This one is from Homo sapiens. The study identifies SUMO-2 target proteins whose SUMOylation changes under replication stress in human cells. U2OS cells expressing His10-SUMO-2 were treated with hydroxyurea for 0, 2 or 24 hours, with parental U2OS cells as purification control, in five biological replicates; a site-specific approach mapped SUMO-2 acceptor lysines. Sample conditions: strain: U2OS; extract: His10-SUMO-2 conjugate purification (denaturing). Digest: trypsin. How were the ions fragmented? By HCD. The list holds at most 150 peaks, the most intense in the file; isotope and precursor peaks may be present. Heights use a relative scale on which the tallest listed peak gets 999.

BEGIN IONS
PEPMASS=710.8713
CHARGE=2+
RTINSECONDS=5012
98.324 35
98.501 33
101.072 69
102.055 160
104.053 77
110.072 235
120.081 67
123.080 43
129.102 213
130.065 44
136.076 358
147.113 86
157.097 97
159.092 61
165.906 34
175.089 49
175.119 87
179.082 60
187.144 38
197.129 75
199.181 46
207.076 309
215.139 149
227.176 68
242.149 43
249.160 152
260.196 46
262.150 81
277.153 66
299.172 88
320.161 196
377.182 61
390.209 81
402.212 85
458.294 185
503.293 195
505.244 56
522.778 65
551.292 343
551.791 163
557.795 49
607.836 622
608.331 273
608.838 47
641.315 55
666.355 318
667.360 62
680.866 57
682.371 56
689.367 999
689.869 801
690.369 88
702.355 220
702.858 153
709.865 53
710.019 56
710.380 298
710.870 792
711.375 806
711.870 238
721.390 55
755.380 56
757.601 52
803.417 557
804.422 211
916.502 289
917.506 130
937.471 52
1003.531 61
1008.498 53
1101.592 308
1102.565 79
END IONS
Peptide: (carb)-YLGQLHYLQSR
Reliability: 99%
Mods: carbamylation on the N-terminus
Molecular formula: C64H97N19O18
Theoretical neutral mass: 1419.7259 Da
Explained intensity: 59%
Cleavages seen: 10 of 10
Protein: Tyrosine-protein phosphatase non-receptor type 23 (PTPN23, Q9H3S7)
Residues: 71-81
Ion assignments:
- 101.072: immonium Q
- 110.072: immonium H
- 136.076: immonium Y
- 175.119: y1
- 179.082: a1
- 207.076: b1
- 242.149: internal-QL
- 249.160: internal-YL-CO
- 262.150: y2
- 277.153: internal-YL
- 299.172: internal-LGQ
- 320.161: b2
- 377.182: b3
- 390.209: y3
- 402.212: y6²⁺
- 503.293: y4
- 505.244: b4
- 522.778: y8²⁺
- 551.292: y9²⁺
- 551.791: y9²⁺ M+1
- 607.836: y10²⁺
- 666.355: y5
- 667.360: y5 M+1
- 702.355: precursor-NH3²⁺
- 702.858: precursor-NH3²⁺ M+1
- 710.870: precursor²⁺
- 711.375: precursor²⁺ M+1
- 755.380: b6
- 803.417: y6
- 804.422: y6 M+1
- 916.502: y7
- 917.506: y7 M+1
- 1101.592: y9